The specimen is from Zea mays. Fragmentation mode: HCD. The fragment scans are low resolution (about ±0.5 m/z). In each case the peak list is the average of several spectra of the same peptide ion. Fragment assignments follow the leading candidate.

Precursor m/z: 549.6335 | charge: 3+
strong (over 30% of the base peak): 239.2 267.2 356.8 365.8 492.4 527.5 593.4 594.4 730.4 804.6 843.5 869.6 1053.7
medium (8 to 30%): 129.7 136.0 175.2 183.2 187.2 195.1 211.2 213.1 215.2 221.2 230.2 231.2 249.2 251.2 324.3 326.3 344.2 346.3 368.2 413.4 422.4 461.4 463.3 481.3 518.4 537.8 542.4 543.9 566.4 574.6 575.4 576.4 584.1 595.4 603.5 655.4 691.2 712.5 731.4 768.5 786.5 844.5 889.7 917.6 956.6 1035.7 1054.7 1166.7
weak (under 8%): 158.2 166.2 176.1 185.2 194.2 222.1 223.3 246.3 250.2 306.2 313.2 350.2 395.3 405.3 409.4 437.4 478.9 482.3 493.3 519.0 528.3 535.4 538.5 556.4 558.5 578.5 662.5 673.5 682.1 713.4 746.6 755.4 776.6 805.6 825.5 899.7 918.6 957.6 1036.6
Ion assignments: 158.2 y1-NH3+, 175.2 y1+, 239.2 a2+, 249.2 b2-H2O+, 267.2 b2+, 350.2 b3-H2O+, 365.8 y6++, 368.2 b3+, 405.3 y3+, 422.4 y7++, 463.3 b4-H2O+, 478.9 y8++, 481.3 b4+, 482.3 b4+ isotope, 492.4 y4+, 493.3 y4+ isotope, 527.5 y9++, 543.9 precursor-H2O+++, 566.4 a5+, 576.4 b5-H2O+ or y5-NH3+, 578.5 b10++, 584.1 y10++, 593.4 y5+, 673.5 b6-H2O+, 691.2 y12++, 712.5 y6-H2O+, 730.4 y6+, 731.4 y6+ isotope, 786.5 b7-H2O+, 804.6 b7+, 805.6 b7+ isotope, 825.5 y7-H2O+, 843.5 y7+, 844.5 y7+ isotope, 899.7 b8-H2O+, 917.6 b8+, 918.6 b8+ isotope, 956.6 y8+, 957.6 y8+ isotope, 1035.7 y9-H2O+, 1053.7 y9+, 1166.7 y10+
Proposed peptide: HETILPLLHTSTER
Estimated probability: 99%
Mods: none
Monoisotopic mass: 1645.8788 Da
Matched intensity: 58%
Cleavages seen: 11 of 13